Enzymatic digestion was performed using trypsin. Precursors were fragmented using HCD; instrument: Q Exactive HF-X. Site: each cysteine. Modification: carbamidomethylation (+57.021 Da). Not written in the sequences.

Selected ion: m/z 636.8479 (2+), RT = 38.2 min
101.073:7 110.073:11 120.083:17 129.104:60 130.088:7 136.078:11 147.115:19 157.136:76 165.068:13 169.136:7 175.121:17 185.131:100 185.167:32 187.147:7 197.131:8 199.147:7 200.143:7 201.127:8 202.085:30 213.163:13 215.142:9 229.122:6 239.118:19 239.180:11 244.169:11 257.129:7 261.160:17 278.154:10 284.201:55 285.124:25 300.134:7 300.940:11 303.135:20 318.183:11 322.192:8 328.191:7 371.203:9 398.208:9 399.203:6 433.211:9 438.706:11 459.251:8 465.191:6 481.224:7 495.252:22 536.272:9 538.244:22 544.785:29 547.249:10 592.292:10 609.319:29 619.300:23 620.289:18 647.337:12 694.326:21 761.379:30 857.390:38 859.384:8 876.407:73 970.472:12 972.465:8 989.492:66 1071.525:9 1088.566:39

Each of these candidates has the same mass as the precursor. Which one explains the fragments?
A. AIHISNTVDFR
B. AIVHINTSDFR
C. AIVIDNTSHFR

It is C, AIVIDNTSHFR. In terms of matched b and y ions, the counts are 6 for A, 8 for B and 13 for C.

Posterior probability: 0.99
Marked peaks: b_2 at 185.131; a_2 at 157.136; y_7 at 876.407; y_8 at 989.492; b_3 at 284.201; y_9 at 1088.566; internal IV-28 at 185.167; y_6 at 761.379; y_9^2+ at 544.785; internal NTS-18 at 285.124; y_8^2+ at 495.252; internal NTS at 303.135; imm. F at 120.083; y_1 at 175.121; internal IV at 213.163; y_5 at 647.337; y_7^2+ at 438.706; imm. H at 110.073; y_9-17^2+ at 536.272; y_2 at 322.192; y_8-17 at 972.465; internal ID-28 at 201.127; y_7-17 at 859.384; y_3 at 459.251; internal VID at 328.191; internal ID at 229.122